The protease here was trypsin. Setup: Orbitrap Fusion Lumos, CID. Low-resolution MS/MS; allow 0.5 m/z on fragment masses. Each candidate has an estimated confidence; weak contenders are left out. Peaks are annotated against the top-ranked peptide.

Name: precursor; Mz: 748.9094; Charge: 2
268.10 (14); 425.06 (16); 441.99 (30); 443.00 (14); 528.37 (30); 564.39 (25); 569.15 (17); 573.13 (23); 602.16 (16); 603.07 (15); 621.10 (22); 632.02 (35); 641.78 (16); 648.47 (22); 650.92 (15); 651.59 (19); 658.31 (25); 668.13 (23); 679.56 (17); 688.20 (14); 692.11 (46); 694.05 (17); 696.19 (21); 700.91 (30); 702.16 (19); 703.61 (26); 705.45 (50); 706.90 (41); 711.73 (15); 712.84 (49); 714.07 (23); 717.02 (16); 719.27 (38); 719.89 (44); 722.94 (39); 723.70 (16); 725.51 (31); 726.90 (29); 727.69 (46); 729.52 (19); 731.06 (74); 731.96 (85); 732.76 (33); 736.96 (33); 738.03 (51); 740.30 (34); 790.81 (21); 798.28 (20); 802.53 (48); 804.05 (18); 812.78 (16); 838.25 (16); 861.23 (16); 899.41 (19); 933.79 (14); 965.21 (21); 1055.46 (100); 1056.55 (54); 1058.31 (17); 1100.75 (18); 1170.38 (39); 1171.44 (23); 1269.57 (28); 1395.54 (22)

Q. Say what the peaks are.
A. 569.15 [y4+] | 1055.46 [y8+] | 528.37 [y8++] | 1170.38 [y9+] | 1269.57 [y10+] | 692.11 [y11++] | 441.99 [b4+] | 702.16 [b6+] | 425.06 [b4-NH3+] | 798.28 [b7-NH3+] | 1171.44 [y9+ isotope]

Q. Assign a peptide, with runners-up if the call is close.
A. LNVDPYLIQFFK
Reliability: 99%

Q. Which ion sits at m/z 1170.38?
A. At m/z 1170.38 the ion is y9+, which denotes the last 9 residues (DPYLIQFFK), charge 1+.

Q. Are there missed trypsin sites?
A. Zero missed sites.